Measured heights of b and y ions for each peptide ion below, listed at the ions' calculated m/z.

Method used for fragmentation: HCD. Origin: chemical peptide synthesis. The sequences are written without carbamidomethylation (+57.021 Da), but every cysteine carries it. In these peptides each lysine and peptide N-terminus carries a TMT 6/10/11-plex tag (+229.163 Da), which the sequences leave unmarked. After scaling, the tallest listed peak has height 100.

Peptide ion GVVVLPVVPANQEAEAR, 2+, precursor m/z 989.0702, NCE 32
(175.119,7) "y1"
(246.156,15) "y2"
(287.192,10) "b1"
(375.199,1) "y3"
(386.260,43) "b2"
(446.236,9) "y4"
(485.328,61) "b3"
(575.278,1) "y5"
(584.397,100) "b4"
(640.833,1) "y12^2+"
(697.481,96) "b5"
(703.337,1) "y6"
(794.534,2) "b6"
(893.602,8) "b7"
(985.470,21) "y9"
(992.671,14) "b8"
(1084.538,5) "y10"
(1183.607,2) "y11"
(1280.659,55) "y12"
(1393.743,11) "y13"
(1492.812,5) "y14"
(1591.880,3) "y15"

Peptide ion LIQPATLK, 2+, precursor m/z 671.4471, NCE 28
(343.254,60) "b1"
(376.276,24) "y1"
(379.752,5) "y5^2+"
(456.338,62) "b2"
(489.360,9) "y2"
(584.397,100) "b3"
(590.407,11) "y3"
(661.445,6) "y4"
(752.487,5) "b5"
(758.497,95) "y5"
(853.534,4) "b6"
(886.556,26) "y6"
(966.619,5) "b7"
(999.640,23) "y7"

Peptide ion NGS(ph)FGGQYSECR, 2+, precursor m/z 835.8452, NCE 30
(175.119,42) "y1"
(335.150,100) "y2"
(344.213,49) "b1"
(401.235,30) "b2"
(464.192,11) "y3"
(551.224,25) "y4"
(714.288,25) "y5"
(772.323,29) "b5"
(829.344,7) "b6"
(842.346,10) "y6"
(899.368,16) "y7"
(956.389,41) "y8"
(957.403,31) "b7"
(1103.458,69) "y9"
(1336.541,7) "b10"

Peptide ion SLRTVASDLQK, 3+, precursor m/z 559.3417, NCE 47
(293.697,19) "b3^2+"
(317.202,30) "b1"
(344.221,10) "b4^2+"
(376.276,75) "y1"
(393.755,6) "b5^2+"
(429.274,3) "b6^2+"
(430.286,30) "b2"
(472.790,8) "b7^2+"
(504.334,45) "y2"
(530.303,100) "b8^2+"
(586.387,5) "b3"
(586.845,3) "b9^2+"
(617.418,27) "y3"
(650.875,3) "b10^2+"
(687.435,3) "b4"
(732.445,8) "y4"
(819.477,9) "y5"
(890.514,7) "y6"
(944.573,3) "b7"
(989.583,3) "y7"
(1059.600,31) "b8"
(1090.631,2) "y8"
(1172.684,3) "b9"
(1300.742,2) "b10"

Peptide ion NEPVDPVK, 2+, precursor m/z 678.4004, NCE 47
(344.213,70) "b1"
(376.276,80) "y1"
(473.256,55) "b2"
(475.344,15) "y2"
(570.308,17) "b3"
(572.397,100) "y3"
(669.377,6) "b4"
(687.424,6) "y4"
(784.404,32) "b5"
(883.545,6) "y6"

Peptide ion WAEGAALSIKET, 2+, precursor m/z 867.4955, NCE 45
(416.250,100) "b1"
(460.287,2) "y6^2+"
(487.287,46) "b2"
(606.366,22) "y3"
(616.329,36) "b3"
(673.351,40) "b4"
(719.450,7) "y4"
(744.388,50) "b5"
(806.482,9) "y5"
(815.425,42) "b6"
(919.566,3) "y6"
(928.509,14) "b7"
(990.603,2) "y7"
(1015.541,9) "b8"
(1118.662,2) "y9"
(1128.625,1) "b9"
(1318.742,1) "y11"

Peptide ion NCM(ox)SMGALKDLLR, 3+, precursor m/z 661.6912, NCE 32
(175.119,44) "y1"
(344.213,9) "b1"
(401.287,81) "y3"
(504.244,5) "b2"
(516.314,5) "y4"
(557.861,9) "y8^2+"
(623.381,12) "y9^2+"
(666.897,17) "y10^2+"
(734.380,8) "b9^2+"
(738.311,8) "b4"
(740.415,4) "y11^2+"
(791.893,100) "b10^2+"
(820.430,11) "y12^2+"
(848.435,19) "b11^2+"
(904.977,32) "b12^2+"
(986.656,3) "y6"
(997.410,4) "b7"
(1114.715,5) "y8"

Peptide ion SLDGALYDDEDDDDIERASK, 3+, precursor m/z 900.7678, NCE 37
(317.202,35) "b1"
(345.727,23) "y4^2+"
(376.276,100) "y1"
(410.248,5) "y5^2+"
(430.286,15) "b2"
(463.308,25) "y2"
(466.790,75) "y6^2+"
(524.303,67) "y7^2+"
(534.345,33) "y3"
(545.313,91) "b3"
(581.817,52) "y8^2+"
(602.335,21) "b4"
(639.330,43) "y9^2+"
(673.372,48) "b5"
(690.446,5) "y4"
(696.844,13) "y10^2+"
(761.365,34) "y11^2+"
(786.456,38) "b6"
(818.879,30) "y12^2+"
(932.573,8) "y6"
(949.519,11) "b7"
(957.924,6) "y14^2+"
(1014.466,4) "y15^2+"
(1064.546,16) "b8"
(1078.495,17) "y17^2+"
(1083.979,4) "b17^2+"
(1136.009,5) "y18^2+"
(1162.627,3) "y8"
(1179.573,14) "b9"
(1192.551,3) "y19^2+"
(1538.670,4) "b12"

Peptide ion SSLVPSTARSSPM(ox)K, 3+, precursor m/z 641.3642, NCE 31
(310.686,1) "y3^2+"
(517.318,2) "b3"
(564.832,2) "b9^2+"
(616.387,5) "b4"
(620.364,100) "y3"
(653.853,2) "y10^2+"
(803.445,2) "y13^2+"

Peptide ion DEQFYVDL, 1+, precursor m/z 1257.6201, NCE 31
(345.197,29) "b1"
(474.240,44) "b2"
(602.298,84) "b3"
(749.367,99) "b4"
(912.430,100) "b5"
(913.430,2) "y7"
(1011.498,44) "b6"
(1126.525,58) "b7"

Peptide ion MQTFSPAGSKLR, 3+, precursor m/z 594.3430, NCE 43
(175.119,85) "y1"
(288.203,11) "y2"
(323.234,3) "y3^2+"
(361.211,90) "b1"
(366.750,3) "y4^2+"
(395.261,4) "y5^2+"
(430.779,3) "y6^2+"
(479.306,34) "y7^2+"
(489.269,92) "b2"
(522.822,15) "y8^2+"
(590.317,100) "b3"
(596.356,8) "y9^2+"
(645.461,4) "y3"
(646.880,12) "y10^2+"
(710.909,8) "y11^2+"
(732.493,3) "y4"
(737.385,34) "b4"
(747.413,4) "b10^2+"
(789.514,15) "y5"
(803.955,10) "b11^2+"
(824.417,34) "b5"
(860.552,11) "y6"
(957.604,51) "y7"
(1044.636,27) "y8"
(1049.529,3) "b8"
(1191.705,16) "y9"
(1292.752,9) "y10"

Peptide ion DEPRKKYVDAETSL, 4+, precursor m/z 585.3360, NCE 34
(132.102,50) "y1"
(219.134,58) "y2"
(320.182,4) "y3"
(345.197,37) "b1"
(364.200,2) "b4^2+"
(474.240,100) "b2"
(481.308,1) "b6^3+"
(535.662,3) "b7^3+"
(568.685,5) "b8^3+"
(607.028,79) "b9^3+"
(622.368,59) "y12^3+"
(630.707,14) "b10^3+"
(665.382,9) "y13^3+"
(673.721,85) "b11^3+"
(707.403,35) "b12^3+"
(736.414,22) "b13^3+"
(910.038,2) "b9^2+"
(1010.078,4) "b11^2+"

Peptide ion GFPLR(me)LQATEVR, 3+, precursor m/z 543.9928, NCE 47
(175.119,100) "y1"
(274.187,78) "y2"
(287.192,31) "b1"
(403.230,3) "y3"
(407.760,6) "b5^2+"
(434.260,97) "b2"
(464.303,3) "b6^2+"
(504.278,7) "y4"
(528.332,10) "b7^2+"
(531.313,8) "b3"
(563.850,4) "b8^2+"
(575.315,15) "y5"
(614.374,3) "b9^2+"
(644.397,12) "b4"
(703.373,11) "y6"
(816.457,12) "y7"